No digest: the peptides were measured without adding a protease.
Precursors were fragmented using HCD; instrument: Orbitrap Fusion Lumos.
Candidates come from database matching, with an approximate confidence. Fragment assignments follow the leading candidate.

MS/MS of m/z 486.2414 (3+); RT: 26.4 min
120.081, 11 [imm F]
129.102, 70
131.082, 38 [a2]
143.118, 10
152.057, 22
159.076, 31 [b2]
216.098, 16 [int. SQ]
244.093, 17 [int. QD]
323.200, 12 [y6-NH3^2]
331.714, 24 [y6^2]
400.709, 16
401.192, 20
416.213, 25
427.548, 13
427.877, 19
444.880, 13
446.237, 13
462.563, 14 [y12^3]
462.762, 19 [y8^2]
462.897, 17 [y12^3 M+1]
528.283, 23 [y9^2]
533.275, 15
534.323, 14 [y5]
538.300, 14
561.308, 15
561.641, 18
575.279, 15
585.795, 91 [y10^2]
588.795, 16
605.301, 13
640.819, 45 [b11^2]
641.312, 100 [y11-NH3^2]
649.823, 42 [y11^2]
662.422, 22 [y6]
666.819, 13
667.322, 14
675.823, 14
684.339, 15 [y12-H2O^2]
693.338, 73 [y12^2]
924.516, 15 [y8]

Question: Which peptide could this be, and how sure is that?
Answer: ASQDMFDKKTKAS 0.99